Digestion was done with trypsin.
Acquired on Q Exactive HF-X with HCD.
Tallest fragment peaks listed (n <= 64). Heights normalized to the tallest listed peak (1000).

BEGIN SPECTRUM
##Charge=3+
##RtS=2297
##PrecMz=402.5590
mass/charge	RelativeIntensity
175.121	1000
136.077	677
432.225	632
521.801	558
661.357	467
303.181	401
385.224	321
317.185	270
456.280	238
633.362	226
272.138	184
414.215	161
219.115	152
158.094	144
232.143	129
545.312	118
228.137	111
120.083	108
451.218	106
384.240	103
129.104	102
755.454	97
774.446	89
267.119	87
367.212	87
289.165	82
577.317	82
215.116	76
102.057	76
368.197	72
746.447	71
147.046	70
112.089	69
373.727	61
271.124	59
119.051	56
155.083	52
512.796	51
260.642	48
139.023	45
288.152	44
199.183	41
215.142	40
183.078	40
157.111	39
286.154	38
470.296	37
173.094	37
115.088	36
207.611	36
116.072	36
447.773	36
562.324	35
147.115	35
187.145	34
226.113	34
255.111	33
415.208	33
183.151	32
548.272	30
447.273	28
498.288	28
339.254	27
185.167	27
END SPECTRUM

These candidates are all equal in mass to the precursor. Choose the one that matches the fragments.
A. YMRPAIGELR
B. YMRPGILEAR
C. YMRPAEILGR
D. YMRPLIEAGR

Select D (YMRPLIEAGR).

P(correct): 0.99
Identified fragments:
m/z 102.057: Imm-E
m/z 112.089: Imm-R-NH3
m/z 136.077: Imm-Y
m/z 157.111: y1-H2O
m/z 158.094: y1-NH3
m/z 175.121: y1
m/z 207.611: y4-H2O++
m/z 215.116: y2-NH3
m/z 226.113: b3++
m/z 232.143: y2
m/z 267.119: a2
m/z 286.154: y3-NH3
m/z 288.152: internal MR
m/z 303.181: y3
m/z 414.215: y4-H2O
m/z 432.225: y4
m/z 447.273: y8-H2O++
m/z 451.218: b3
m/z 456.280: y8++
m/z 512.796: y9-H2O++
m/z 521.801: y9++
m/z 545.312: y5
m/z 548.272: b4
m/z 633.362: a5
m/z 661.357: b5
m/z 746.447: a6
m/z 755.454: y7
m/z 774.446: b6